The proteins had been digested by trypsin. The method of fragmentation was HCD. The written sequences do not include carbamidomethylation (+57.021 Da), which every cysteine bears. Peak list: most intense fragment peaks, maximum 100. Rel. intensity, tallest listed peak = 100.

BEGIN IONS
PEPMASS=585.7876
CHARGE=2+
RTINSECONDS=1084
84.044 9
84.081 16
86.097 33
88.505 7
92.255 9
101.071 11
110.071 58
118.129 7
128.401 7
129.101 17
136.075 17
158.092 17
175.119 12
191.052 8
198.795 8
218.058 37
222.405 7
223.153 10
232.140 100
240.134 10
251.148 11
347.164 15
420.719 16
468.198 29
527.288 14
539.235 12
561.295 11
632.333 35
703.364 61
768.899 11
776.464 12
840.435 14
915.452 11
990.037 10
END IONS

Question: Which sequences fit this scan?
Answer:
* GCLHAATLN(deam)GR: very high, 99%

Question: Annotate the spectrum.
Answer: y1 +R (175.119) | y2 +G (232.140) | y3 +N(deam) (347.164) | y5 +TL (561.295) | y6 +A (632.333) | y7 +A (703.364) | y8 +H (840.435) | y8²⁺ (420.719) | b2 +GC (218.058) | b4 +LH (468.198) | b5 +A (539.235) | y1-NH3 (158.092) | internal LH-CO (223.153) | internal LH (251.148) | imm(L/I) (86.097) | imm(H) (110.071)

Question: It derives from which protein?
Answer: Chondroitin sulfate proteoglycan 4 (CSPG4, Q6UVK1), residues 168 to 178.

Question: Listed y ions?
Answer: y1, y2, y3, y5, y6, y7 and y8.